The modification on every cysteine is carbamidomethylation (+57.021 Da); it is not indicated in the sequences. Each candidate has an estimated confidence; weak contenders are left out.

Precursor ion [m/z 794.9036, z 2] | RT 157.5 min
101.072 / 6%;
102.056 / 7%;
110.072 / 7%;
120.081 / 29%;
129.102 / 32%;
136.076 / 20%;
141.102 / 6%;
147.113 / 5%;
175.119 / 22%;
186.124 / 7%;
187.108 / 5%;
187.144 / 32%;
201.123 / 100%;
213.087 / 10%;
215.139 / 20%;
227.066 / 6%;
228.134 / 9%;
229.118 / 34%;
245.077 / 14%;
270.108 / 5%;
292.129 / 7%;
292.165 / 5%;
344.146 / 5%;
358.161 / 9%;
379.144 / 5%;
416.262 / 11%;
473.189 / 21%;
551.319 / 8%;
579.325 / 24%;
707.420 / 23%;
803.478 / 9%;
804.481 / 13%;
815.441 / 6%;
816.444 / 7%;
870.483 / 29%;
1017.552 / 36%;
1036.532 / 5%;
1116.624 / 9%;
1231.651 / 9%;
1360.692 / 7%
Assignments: 102.06 -> imm(E), 120.08 -> imm(F), 136.08 -> imm(Y), 175.12 -> y1, 201.12 -> a2, 227.07 -> internal ED-H2O, 229.12 -> b2, 245.08 -> internal ED, 292.13 -> internal YGA, 292.17 -> internal YK, 344.15 -> internal EDV, 358.16 -> b3, 416.26 -> y4, 473.19 -> b4, 579.33 -> y5, 707.42 -> y6, 870.48 -> y7, 1017.55 -> y8, 1116.62 -> y9, 1231.65 -> y10, 1360.69 -> y11
What it could be:
  DIEDVFYKYGAIR | 99%
Modifications: none
Molecular formula: C74H109N17O22
Organism: Homo sapiens
Measured neutral mass: 1587.793 Da
Order not fixed by the main ion series: D1-I2, G10-I12

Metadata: This one is from Homo sapiens. For digestion, trypsin was used. Fragmentation was done with HCD.